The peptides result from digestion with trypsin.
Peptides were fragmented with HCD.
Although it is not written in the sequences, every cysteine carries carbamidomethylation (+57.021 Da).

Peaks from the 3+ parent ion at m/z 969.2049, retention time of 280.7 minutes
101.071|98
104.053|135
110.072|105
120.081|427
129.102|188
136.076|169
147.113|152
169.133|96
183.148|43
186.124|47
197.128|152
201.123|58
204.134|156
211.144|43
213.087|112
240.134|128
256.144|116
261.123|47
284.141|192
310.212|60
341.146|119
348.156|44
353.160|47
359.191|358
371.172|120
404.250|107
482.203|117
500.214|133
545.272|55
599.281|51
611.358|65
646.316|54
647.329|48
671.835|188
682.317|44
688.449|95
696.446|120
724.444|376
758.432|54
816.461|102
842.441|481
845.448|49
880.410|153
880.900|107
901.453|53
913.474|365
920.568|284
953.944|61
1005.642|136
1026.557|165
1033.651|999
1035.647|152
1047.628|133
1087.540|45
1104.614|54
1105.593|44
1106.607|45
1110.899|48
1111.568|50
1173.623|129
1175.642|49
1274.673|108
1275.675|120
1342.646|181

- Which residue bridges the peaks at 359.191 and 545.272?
  Gap of 186.081 observed, consistent with residue mass 186.079 for tryptophan (W).

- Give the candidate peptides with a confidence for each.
  RALAAQLPVLPWSEVTFLAPVTWPDK
Confidence: 0.99
Not ruled out: none close

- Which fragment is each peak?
  1033.651 (b10+); 842.441 (y7+); 120.081 (imm. F); 724.444 (b7+); 913.474 (y8+); 359.191 (y3+); 920.568 (b9+); 129.102 (y1-H2O+); 1026.557 (y9+); 197.128 (internal PV); 147.113 (y1+); 500.214 (internal PWSE); 1173.623 (y10+); 696.446 (a7+); 1275.675 (y11+ 13C); 371.172 (internal PWS); 213.087 (internal PD); 1274.673 (y11+); 816.461 (b15++); 101.071 (imm. Q); 169.133 (internal PV-CO); 611.358 (b6+); 310.212 (internal LPV); 201.123 (internal VT); 545.272 (y4+); 646.316 (y5+); 599.281 (internal PWSEV); 353.160 (internal PWS-H2O); 211.144 (internal LP); 183.148 (internal LP-CO)

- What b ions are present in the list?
  b6, b7, b9, b10 and b15.

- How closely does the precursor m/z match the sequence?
  The calculated m/z comes out at 969.2040, for an error of +0.9 ppm.

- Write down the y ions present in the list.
  y1, y3, y4, y5, y7, y8, y9, y10 and y11.

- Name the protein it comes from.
  Oxaloacetate tautomerase FAHD2B, mitochondrial (FAHD2B, Q6P2I3), residues 82 to 107.